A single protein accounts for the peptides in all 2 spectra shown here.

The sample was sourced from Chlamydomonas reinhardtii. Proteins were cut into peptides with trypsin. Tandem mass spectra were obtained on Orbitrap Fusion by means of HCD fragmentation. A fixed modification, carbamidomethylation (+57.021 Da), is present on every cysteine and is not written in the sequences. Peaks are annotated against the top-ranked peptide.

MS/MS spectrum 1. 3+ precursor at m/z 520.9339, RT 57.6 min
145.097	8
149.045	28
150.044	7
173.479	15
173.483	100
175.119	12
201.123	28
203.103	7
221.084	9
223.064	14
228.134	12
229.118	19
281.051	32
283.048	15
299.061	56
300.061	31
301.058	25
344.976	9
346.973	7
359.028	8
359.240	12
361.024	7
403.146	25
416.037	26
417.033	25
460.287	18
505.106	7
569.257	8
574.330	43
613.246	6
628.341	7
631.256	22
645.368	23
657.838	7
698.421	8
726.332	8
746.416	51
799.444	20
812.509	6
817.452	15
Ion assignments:
746.416: y7
574.330: y5
201.123: a2
403.146: internal TEGD
645.368: y6
631.256: b6
799.444: y8-H2O
229.118: b2
460.287: y4
817.452: y8
175.119: y1
359.240: y3
726.332: b7-H2O
628.341: y6-NH3
657.838: y13-H2O²⁺
613.246: b6-H2O
Candidate sequences:
* VETEGDIATANTLAR (99%)

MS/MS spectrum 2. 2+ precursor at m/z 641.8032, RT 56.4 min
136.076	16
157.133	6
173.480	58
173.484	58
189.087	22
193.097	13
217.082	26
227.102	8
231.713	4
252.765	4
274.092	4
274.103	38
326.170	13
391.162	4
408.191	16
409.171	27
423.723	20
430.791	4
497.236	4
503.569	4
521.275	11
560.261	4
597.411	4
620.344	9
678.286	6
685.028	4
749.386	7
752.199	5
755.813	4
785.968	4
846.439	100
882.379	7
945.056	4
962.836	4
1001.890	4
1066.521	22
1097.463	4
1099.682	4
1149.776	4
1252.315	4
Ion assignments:
846.439: y7
274.103: b3
217.082: b2
1066.521: y9
189.087: a2
423.723: y7²⁺
136.076: Imm-Y
408.191: y3
326.170: internal PEV
521.275: y4
620.344: y5
227.102: internal PE
749.386: y6
391.162: y3-NH3
Candidate sequences:
* SEGYPEVICTK (99%)

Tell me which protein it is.
ribose-phosphate diphosphokinase (CHLRE_09g394550v5, A0A2K3DD97).

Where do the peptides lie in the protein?
VETEGDIATANTLAR (133-147), SEGYPEVICTK (223-233).

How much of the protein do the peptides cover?
Covered residues: 26/348 (7%).